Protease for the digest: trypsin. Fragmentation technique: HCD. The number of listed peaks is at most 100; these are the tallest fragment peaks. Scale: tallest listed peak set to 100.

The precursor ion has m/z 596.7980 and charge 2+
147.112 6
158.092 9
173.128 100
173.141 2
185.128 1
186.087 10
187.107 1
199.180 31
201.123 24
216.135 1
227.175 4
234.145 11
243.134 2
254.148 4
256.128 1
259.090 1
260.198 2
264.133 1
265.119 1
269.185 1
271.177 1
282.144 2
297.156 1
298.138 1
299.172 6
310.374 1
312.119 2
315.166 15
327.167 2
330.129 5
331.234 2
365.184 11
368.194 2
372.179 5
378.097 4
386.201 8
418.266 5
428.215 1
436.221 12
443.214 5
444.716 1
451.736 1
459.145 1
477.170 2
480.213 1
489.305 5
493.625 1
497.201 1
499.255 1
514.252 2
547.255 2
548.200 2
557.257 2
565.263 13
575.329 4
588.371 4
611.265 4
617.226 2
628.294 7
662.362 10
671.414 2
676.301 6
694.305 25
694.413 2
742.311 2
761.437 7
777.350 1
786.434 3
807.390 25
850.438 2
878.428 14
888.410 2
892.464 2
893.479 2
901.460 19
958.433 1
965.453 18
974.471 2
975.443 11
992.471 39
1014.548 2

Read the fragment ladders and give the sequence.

For the precursor at m/z 596.7980 in charge state 2+, the neutral mass is 1191.581 Da.

From a start of water plus a proton (19.018), the y ions read from the C-terminal end:
y1 147.112: +128.094 = K
y2 234.145: +87.033 = S
y3 365.184: +131.039 = M
y4 436.221: +71.037 = A
y5 565.263: +129.042 = E
y6 694.305: +129.042 = E
y7 807.390: +113.085 = L/I
y8 878.428: +71.038 = A
y9 992.471: +114.043 = N
Whole peptide (MH+) minus the last y ion: 200.12 = a mass that would fit L/I + S, or T + V

Take a proton (1.007) as the start and read the b series from the N-terminus:
b2 201.123: +200.116 = a mass that would fit L/I + S, or T + V
b3 315.166: +114.043 = N
b4 386.201: +71.035 = A

Result: (200.116 Da)NALEEAMSK, incomplete where a mass is shown. Any L could be I.

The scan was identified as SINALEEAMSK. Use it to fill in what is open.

- SI: calculated 200.116, observed 200.116
Calculated mass 1191.581 Da; observed 1191.581 Da.

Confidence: 99%
Peaks accounted for:
173.128 → a2
992.471 → y9
807.390 → y7
694.305 → y6
201.123 → b2
315.166 → b3
878.428 → y8
565.263 → y5
436.221 → y4
234.145 → y2
365.184 → y3
975.443 → y9-17
186.087 → internal NA
158.092 → internal NA-28
386.201 → b4
147.112 → y1
299.172 → internal INA
676.301 → y6-18
443.214 → internal ALEE
330.129 → internal EEA
372.179 → internal LEE
243.134 → internal LE
312.119 → internal EEA-18
368.194 → b4-18
547.255 → y5-18
185.128 → internal AL
259.090 → internal EE
297.156 → b3-18
216.135 → y2-18
298.138 → b3-17
428.215 → internal NALE
Likely co-fragmented peptide: LIDDM[Oxidation]VASALK, charge 2, m/z 596.32; its peaks: b2 227.175, y2 260.198, y3 331.234, y4 418.266, y5 489.305, y6 588.371, y9 965.453